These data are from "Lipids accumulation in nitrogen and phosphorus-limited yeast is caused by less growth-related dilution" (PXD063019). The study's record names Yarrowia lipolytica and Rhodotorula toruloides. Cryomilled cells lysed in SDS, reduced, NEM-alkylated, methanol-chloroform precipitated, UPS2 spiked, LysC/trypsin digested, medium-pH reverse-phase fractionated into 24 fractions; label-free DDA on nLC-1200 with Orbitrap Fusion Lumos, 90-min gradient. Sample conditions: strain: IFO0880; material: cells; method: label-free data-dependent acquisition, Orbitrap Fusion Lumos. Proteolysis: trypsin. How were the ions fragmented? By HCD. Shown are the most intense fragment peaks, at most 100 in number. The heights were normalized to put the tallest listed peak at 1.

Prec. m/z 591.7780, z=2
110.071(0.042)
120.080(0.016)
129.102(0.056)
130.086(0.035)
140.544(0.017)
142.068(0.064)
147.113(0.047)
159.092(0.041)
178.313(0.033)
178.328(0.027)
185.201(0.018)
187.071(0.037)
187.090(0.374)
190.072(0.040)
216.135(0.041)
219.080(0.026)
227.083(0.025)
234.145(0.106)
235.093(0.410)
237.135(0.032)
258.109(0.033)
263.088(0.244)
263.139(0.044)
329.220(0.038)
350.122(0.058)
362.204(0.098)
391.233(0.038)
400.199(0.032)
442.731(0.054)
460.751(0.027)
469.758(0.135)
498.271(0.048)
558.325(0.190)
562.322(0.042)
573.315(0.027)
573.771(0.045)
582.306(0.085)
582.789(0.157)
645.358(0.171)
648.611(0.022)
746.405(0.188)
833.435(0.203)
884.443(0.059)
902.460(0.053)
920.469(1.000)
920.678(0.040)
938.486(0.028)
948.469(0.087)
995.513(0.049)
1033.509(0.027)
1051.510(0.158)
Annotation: y1 147.11; y2 234.15; y4 362.20; y6 558.33; y7 645.36; y8 746.41; y9 833.44; y10 920.47; y11 1051.51; b2 263.09; b3 350.12; y1-H2O 129.10; y1-NH3 130.09; y2-H2O 216.14; y10-H2O 902.46; y11-H2O 1033.51; a2 235.09; internal MS 219.08
Proposed peptide: MMSSTSPVGASK, 99%
PTMs: none
Chemical formula: C47H83N13O18S2
Precursor error: -0.5 ppm
Explained intensity: 63%
Bonds covered: 9 of 11
Species: Rhodotorula toruloides
Residues the ladder does not order: P7-V8, G9-A10